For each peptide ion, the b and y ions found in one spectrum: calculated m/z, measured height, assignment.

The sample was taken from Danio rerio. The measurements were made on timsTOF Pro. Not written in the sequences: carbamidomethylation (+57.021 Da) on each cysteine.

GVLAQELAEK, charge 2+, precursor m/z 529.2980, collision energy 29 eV
270.181 79 b3
276.155 35 y2
341.218 25 b4
347.193 52 y3
460.277 100 y4
469.277 9 b5
589.319 35 y5
598.320 8 b6
711.404 16 b7
717.378 95 y6
782.441 23 b8
788.415 60 y7
901.499 45 y8
911.483 16 b9

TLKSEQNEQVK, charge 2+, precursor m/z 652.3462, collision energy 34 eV
215.139 30 b2
246.181 40 y2
343.234 24 b3
374.240 100 y3
430.266 28 b4
503.282 7 y4
559.309 53 b5
617.325 32 y5
687.367 8 b6
745.384 11 y6
801.410 29 b7
874.427 67 y7
961.458 14 y8
1058.511 8 b9
1089.553 24 y9
1157.580 8 b10

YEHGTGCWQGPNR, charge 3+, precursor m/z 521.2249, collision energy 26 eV
289.162 11 y2
293.113 2 b2
379.191 6 y6++
386.215 35 y3
430.172 17 b3
443.236 100 y4
459.206 8 y7++
487.194 8 b4
496.190 6 b8++
538.241 10 y9++
560.219 9 b9++
571.295 29 y5
588.241 10 b5
588.730 10 b10++
635.281 16 y11++
645.263 13 b6
699.802 19 y12++
757.374 8 y6
805.293 13 b7
991.373 10 b8
1119.431 2 b9

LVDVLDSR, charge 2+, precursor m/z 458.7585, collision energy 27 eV
213.160 5 b2
262.151 17 y2
328.187 9 b3
377.178 4 y3
427.255 3 b4
490.262 20 y4
589.330 20 y5
704.357 100 y6
803.426 8 y7

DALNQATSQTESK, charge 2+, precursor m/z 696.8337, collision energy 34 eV
187.071 37 b2
234.145 9 y2
300.155 39 b3
363.187 18 y3
414.198 43 b4
464.235 94 y4
542.257 37 b5
592.294 58 y5
613.294 41 b6
679.326 62 y6
714.342 15 b7
780.373 100 y7
801.374 15 b8
851.411 78 y8
929.432 18 b9
979.469 33 y9
1093.512 27 y10

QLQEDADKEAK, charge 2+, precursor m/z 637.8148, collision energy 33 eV
218.150 14 y2
242.150 62 b2
347.193 54 y3
370.208 52 b3
475.287 95 y4
590.314 54 y5
614.278 28 b5
661.352 11 y6
776.378 24 y7
800.342 11 b7
905.421 100 y8
1033.480 33 y9

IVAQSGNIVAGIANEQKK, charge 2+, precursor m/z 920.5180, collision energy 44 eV
275.208 77 y2
284.197 78 b3
403.266 89 y3
412.255 59 b4
499.287 72 b5
532.309 39 y4
556.309 61 b6
646.352 86 y5
670.352 78 b7
717.389 39 y6
783.436 100 b8
830.473 77 y7
882.504 62 b9
887.495 50 y8
953.541 14 b10
958.532 72 y9
1057.600 33 y10
1123.647 44 b12
1170.684 14 y11
1341.749 17 y13

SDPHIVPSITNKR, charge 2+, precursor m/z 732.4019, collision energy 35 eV
300.119 25 b3
437.178 50 b4
518.305 7 y4
550.262 100 b5
631.389 28 y5
649.330 22 b6
718.421 27 y6
815.473 98 y7
914.542 37 y8
946.499 4 b9
1027.626 21 y9
1164.685 4 y10